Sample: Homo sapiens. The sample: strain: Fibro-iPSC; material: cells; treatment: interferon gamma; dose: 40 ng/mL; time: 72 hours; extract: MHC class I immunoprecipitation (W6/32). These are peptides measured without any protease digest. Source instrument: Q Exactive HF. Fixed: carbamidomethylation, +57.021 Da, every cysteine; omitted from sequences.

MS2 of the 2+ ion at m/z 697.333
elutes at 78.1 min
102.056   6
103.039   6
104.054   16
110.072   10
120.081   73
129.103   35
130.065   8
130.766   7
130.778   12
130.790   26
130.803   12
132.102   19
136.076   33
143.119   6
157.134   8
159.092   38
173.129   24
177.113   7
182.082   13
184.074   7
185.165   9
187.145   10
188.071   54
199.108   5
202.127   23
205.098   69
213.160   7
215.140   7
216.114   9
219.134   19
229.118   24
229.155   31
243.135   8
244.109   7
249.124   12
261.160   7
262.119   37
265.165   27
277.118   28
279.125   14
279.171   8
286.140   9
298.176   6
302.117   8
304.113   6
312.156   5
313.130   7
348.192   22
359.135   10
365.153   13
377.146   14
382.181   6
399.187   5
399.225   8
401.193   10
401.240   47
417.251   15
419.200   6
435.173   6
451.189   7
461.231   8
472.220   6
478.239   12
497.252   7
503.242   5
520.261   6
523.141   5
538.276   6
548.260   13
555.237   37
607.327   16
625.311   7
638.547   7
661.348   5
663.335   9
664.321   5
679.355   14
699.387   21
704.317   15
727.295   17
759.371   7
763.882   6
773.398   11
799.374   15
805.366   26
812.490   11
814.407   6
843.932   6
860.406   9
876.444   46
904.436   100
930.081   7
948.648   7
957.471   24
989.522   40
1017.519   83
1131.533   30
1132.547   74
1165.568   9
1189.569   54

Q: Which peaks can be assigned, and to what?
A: [(104.054, "M immonium"), (120.081, "F immonium"), (159.092, "W immonium"), (205.098, "y1"), (244.109, "y2-H2O"), (262.119, "y2"), (286.140, "internal IDG"), (359.135, "y3-H2O"), (377.146, "y3"), (472.220, "y4-H2O"), (704.317, "b6"), (805.366, "b7"), (876.444, "a8"), (904.436, "b8"), (989.522, "a9"), (1017.519, "b9"), (1132.547, "b10"), (1165.568, "y10"), (1189.569, "b11")]

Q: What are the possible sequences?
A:
1) MPFRGDTVIDGW [secure]